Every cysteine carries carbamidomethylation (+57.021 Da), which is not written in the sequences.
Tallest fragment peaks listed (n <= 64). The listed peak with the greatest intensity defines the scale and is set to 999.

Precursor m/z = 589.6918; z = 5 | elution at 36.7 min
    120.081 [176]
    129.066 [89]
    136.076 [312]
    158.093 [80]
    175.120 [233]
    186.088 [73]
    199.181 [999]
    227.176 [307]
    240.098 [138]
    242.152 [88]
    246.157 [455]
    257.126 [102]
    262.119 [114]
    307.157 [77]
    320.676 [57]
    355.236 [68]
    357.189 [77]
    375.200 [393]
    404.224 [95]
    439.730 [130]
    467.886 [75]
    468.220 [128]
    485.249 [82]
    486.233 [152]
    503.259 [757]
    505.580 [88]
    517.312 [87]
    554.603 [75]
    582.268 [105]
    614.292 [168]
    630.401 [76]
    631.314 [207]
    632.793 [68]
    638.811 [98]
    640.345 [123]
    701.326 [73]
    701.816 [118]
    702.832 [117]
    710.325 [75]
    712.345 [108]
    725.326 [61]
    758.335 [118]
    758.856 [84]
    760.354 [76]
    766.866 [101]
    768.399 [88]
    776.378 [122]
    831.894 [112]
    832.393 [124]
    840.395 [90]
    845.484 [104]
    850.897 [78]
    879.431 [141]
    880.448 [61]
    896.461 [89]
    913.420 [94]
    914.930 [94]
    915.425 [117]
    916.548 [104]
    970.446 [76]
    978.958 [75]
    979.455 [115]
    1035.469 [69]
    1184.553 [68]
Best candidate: LIQGAPTIRGDPECHLFYNEQQEAR as its M+2 isotope (85%); else anything else (15%)
Mods: only the fixed ones
Calculated mass: 2941.4141 Da
Explained intensity: 55%
Bond coverage: 7 of 24
Protein match: Insulin-like growth factor-binding protein 2 (IGFBP2, P18065)
Residues: 293-317
Observed mass: 2943.423 Da (M+2 peak)
Annotated peaks: {"175.120": "y1+", "246.157": "y2+", "375.200": "y3+", "503.259": "y4+", "631.314": "y5+", "227.176": "b2+", "355.236": "b3+", "158.093": "y1-NH3+", "357.189": "y3-H2O+", "485.249": "y4-H2O+", "486.233": "y4-NH3+", "614.292": "y5-NH3+", "307.157": "y5-H2O++", "199.181": "a2+", "129.066": "internal-GA", "186.088": "internal-QG", "242.152": "internal-IQ", "257.126": "internal-QQ", "640.345": "internal-PTIRGD", "120.081": "imm. F", "136.076": "imm. Y"}

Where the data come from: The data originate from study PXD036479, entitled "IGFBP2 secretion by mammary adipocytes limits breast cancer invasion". organism=Homo sapiens. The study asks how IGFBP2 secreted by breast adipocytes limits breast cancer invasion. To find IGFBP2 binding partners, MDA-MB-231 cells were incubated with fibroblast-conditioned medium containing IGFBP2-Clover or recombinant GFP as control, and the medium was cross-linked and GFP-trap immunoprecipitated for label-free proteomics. Conditions of this sample: material: conditioned medium; extract: GFP-trap immunoprecipitation after DTBP cross-linking. Cleaved with trypsin. Precursors were fragmented using HCD; instrument: Q Exactive HF.